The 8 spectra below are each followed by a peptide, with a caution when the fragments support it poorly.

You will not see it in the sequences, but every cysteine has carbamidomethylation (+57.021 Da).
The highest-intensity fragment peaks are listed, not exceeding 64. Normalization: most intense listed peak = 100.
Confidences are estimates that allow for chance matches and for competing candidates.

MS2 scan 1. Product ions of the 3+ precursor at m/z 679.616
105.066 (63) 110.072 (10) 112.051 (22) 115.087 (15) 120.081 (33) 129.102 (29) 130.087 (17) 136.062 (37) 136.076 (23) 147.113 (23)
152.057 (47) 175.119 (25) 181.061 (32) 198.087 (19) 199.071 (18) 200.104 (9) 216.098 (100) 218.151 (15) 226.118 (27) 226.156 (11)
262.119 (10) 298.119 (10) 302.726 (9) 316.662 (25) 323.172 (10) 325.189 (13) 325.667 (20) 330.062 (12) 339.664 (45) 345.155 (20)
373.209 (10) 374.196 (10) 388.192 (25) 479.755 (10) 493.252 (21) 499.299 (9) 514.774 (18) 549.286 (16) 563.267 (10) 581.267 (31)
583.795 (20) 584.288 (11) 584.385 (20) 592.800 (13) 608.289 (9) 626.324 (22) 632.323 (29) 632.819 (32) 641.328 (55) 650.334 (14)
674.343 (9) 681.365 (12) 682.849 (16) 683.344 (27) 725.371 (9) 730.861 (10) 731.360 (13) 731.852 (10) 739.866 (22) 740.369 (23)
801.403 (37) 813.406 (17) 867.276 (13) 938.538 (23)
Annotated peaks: y1 +R 175.119; y5 493.252; y8 +PPN 801.403; y10++ +AR 514.774; b2 +SQ 216.098; y11-H3PO4++ 549.286; y12-H3PO4++ 592.800; y13-H3PO4++ 641.328; b2-H2O 198.087; b2-NH3 199.071; b3-H2O 345.155; internal GGF 262.119; imm F 120.081
Candidates, best first:
  SQFNT[Phospho]PSS[Phospho]ARPPNGGFGR - 85%
  SQFNT[Phospho]PS[Phospho]SARPPNGGFGR - 10%

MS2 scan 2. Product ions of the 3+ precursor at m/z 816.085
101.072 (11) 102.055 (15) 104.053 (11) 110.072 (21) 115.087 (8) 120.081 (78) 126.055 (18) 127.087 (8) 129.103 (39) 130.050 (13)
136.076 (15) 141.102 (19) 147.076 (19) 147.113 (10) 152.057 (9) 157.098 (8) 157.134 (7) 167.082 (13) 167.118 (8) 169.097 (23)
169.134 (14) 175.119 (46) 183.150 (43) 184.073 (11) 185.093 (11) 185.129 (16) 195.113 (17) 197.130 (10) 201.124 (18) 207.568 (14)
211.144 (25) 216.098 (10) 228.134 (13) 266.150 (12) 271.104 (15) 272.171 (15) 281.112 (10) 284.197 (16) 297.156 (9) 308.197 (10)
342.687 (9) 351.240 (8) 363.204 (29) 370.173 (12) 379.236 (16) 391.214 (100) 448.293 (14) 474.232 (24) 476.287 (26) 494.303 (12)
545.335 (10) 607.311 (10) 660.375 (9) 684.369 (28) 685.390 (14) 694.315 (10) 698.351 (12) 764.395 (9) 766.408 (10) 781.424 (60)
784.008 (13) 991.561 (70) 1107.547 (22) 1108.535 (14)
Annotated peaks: nothing assigned
Candidates, best first: unknown

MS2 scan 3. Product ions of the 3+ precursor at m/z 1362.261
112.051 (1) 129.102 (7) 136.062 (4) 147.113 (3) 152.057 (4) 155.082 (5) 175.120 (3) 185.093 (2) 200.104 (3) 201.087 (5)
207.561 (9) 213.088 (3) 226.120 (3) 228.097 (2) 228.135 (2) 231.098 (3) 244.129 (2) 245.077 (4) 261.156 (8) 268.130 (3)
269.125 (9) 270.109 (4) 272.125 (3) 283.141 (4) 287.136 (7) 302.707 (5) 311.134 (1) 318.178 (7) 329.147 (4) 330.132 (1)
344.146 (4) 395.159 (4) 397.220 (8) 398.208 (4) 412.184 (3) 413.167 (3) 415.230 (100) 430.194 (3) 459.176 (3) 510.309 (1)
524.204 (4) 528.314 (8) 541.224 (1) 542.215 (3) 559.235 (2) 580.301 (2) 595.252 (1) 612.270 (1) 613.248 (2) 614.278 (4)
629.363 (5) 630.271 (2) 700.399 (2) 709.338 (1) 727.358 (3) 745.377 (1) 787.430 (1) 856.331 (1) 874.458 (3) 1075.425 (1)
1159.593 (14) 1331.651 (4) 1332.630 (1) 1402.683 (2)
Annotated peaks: nothing assigned
Candidates, best first: no reliable match

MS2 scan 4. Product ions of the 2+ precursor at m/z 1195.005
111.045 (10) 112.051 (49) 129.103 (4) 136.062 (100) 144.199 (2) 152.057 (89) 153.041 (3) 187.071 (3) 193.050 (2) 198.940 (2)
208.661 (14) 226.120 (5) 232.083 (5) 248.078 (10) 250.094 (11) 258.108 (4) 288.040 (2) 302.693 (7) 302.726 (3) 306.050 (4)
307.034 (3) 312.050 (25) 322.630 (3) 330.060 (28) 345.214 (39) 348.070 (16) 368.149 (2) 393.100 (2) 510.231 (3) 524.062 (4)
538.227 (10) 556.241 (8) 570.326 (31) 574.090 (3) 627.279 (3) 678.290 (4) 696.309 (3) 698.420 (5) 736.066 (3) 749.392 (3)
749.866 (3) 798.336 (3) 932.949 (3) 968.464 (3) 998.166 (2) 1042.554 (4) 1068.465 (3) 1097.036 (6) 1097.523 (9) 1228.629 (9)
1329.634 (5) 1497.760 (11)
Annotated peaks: nothing assigned
Candidates, best first: not identified

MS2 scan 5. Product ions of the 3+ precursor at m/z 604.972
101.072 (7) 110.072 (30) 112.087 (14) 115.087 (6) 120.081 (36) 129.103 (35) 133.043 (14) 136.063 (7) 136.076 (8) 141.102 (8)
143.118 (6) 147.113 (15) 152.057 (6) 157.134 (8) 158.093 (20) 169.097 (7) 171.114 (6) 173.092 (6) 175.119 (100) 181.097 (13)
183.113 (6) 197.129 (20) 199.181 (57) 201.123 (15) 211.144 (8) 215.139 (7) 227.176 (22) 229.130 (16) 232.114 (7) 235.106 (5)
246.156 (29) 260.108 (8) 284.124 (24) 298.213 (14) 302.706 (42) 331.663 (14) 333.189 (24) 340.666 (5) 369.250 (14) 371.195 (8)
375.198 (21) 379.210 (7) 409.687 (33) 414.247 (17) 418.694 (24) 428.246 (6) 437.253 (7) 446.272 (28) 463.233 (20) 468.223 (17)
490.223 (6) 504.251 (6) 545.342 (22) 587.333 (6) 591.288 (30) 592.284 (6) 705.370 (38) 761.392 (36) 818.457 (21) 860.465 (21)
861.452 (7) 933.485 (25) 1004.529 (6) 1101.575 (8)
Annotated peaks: y1 +R 175.119; y2 +A 246.156; y3 +S 333.189; y5 +NG 504.251; y6 +S 591.288; y8 +GL 761.392; y9 +V 860.465; b5++ 340.666; y1-NH3 158.093; y2-NH3 229.130; b5-H2O++ 331.663; b7-H2O++ 418.694; b8-H3PO4++ 428.246; b8-H2O++ 468.223; internal VVGL 369.250; imm R-NH3 112.087; y6 13C 592.284
Candidates, best first:
  RRS[Phospho]VTSSVVGLSNGSAR - 35%
  RRSVT[Phospho]SSVVGLSNGSAR - 30%
  RRSVTSS[Phospho]VVGLSNGSAR - 15%
  RRSVTS[Phospho]SVVGLSNGSAR - 15%

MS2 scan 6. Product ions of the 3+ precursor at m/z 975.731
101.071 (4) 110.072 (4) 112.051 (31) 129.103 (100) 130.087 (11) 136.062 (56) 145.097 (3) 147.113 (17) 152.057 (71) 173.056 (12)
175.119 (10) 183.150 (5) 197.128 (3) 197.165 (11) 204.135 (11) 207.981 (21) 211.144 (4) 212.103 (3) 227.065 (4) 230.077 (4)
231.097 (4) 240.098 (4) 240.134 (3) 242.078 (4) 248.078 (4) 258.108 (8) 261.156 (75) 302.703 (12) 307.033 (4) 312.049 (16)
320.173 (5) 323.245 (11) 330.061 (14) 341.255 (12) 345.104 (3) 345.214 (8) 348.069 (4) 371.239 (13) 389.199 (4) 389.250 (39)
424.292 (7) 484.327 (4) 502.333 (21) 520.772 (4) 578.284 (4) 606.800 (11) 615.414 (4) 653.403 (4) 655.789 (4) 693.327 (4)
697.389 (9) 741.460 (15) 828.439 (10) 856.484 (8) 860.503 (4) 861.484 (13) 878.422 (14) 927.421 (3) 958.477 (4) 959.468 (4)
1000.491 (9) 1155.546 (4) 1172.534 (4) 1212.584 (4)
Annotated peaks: nothing assigned
Candidates, best first: no confident match

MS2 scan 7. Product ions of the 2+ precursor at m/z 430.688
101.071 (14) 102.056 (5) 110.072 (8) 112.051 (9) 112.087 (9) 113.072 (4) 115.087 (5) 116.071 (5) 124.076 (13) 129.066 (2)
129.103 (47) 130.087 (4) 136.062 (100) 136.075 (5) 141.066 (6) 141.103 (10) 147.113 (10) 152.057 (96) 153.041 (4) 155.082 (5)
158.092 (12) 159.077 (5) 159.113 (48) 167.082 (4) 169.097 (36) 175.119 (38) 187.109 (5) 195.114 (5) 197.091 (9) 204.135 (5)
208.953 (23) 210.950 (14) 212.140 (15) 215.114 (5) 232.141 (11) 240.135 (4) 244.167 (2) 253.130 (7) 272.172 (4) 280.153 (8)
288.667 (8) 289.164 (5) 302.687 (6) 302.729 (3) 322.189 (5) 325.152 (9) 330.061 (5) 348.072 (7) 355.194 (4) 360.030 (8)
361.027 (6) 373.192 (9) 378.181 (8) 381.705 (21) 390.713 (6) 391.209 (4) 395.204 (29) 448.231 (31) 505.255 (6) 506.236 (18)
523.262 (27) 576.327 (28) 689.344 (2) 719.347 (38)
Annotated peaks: y1 +R 175.119; y2 +G 232.141; y3 +Y 395.204; y4 +Q 523.262; y1-NH3 158.092; y2-NH3 215.114; y3-NH3 378.181; y4-H2O 505.255; y4-NH3 506.236; b2-H3PO4 141.066; b3-H3PO4 240.135; p-H3PO4++ 381.705; imm Q 101.071; imm R-NH3 112.087; imm Y 136.075
Candidates, best first:
  AS[Phospho]VQYGR - 99%

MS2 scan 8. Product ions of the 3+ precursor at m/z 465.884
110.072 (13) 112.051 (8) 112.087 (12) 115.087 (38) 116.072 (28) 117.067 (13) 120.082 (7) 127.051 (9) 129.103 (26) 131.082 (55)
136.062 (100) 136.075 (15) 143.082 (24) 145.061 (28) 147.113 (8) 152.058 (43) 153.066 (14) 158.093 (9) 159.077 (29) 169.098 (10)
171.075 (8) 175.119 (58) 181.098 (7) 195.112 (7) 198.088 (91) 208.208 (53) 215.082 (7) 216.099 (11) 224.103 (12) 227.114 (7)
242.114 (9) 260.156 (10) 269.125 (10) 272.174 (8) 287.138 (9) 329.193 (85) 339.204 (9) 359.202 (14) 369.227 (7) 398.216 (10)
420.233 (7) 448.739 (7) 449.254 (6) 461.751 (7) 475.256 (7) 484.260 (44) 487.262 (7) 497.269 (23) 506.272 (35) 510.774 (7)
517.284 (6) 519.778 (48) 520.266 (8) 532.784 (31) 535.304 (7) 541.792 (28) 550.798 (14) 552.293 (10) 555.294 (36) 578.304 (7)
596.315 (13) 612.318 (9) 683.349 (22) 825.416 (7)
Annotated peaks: y1 +R 175.119; y3 +PG 329.193; b2 +GS 145.061; b3 +A 216.099; b4 +A 287.138; y1-NH3 158.093; y4-H3PO4 398.216; y6-H3PO4 596.315; y8-H3PO4++ 420.233; y10-H3PO4++ 506.272; y11-H3PO4++ 541.792; b2-H2O 127.051; b3-H2O 198.088; b4-H2O 269.125; a2 117.067; imm R-NH3 112.087
Candidates, best first:
  GSAAATSRPTS[Phospho]PGR - 90%

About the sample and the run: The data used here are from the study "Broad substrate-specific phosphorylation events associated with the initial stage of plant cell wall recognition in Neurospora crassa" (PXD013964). The specimen is from Neurospora crassa. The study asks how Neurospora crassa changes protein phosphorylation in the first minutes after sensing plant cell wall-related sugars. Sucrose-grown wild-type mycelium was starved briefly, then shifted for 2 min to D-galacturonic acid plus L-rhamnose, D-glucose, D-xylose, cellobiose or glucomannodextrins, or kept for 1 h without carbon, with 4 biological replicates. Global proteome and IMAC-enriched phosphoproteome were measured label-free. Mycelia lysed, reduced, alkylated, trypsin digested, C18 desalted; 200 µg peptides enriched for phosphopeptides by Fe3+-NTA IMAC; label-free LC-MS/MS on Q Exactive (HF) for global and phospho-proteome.